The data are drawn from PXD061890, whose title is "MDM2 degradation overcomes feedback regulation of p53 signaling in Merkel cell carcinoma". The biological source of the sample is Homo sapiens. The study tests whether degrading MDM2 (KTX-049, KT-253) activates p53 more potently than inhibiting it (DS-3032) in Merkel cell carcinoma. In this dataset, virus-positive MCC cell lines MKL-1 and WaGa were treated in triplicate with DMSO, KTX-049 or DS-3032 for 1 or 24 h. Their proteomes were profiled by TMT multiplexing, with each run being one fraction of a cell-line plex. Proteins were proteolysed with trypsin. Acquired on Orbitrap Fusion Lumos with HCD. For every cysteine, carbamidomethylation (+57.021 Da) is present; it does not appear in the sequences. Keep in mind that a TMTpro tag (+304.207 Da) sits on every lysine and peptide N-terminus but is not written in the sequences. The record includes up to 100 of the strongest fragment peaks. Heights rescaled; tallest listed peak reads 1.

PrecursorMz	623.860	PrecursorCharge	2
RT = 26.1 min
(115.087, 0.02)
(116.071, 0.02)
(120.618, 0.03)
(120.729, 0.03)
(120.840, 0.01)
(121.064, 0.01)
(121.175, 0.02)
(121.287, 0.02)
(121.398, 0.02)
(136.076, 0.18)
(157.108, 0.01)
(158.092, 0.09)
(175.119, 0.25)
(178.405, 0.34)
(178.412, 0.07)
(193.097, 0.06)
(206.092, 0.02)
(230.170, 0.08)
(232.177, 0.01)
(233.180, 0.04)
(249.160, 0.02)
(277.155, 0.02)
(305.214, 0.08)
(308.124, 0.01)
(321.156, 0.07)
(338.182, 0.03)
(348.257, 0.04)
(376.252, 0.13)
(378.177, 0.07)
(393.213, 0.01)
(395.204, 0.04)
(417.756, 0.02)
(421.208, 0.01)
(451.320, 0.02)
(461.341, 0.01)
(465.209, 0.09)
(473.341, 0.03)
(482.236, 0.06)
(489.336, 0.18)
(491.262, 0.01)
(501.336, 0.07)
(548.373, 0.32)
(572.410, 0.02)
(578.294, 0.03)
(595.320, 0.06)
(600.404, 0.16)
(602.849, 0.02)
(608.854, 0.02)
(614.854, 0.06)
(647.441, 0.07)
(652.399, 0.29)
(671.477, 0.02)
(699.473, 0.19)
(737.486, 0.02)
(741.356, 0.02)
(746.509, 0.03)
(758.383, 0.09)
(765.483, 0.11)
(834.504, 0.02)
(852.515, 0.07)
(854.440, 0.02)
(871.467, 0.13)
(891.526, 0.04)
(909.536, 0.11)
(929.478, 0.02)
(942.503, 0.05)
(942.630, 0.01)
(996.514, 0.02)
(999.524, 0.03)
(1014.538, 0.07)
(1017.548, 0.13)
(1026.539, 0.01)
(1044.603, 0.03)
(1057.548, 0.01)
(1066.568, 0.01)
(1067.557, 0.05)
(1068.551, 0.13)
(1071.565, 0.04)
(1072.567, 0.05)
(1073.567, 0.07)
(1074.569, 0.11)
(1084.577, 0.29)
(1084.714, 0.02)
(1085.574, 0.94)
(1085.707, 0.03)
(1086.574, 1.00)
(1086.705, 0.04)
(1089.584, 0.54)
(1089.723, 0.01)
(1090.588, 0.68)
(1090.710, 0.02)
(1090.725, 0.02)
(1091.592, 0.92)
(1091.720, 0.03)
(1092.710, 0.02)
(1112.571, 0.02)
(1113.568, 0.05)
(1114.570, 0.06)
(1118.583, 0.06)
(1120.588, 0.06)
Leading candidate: ALYLSGYR (65%) / AIYLSGYR (35%)
Fragment annotation, taking the likeliest candidate: Y immonium at 136.076; y1-H2O+ at 157.108; y1-NH3+ at 158.092; y1+ at 175.119; whole tag at 305.214; internal-SGY at 308.124; y2-NH3+ at 321.156; y2+ at 338.182; a1+ at 348.257; b1+ at 376.252; y3-NH3+ at 378.177; y3+ at 395.204; internal-YLSG at 421.208; a2+ at 461.341; y4-NH3+ at 465.209; y4+ at 482.236; b2+ at 489.336; y5-NH3+ at 578.294; y5+ at 595.320; p-H2O++ at 614.854; b3+ at 652.399; a4+ at 737.486; y6-NH3+ at 741.356; y6+ at 758.383; b4+ at 765.483; b5-H2O+ at 834.504; b5+ at 852.515; y7-NH3+ at 854.440; y7+ at 871.467; b6-H2O+ at 891.526; b6+ at 909.536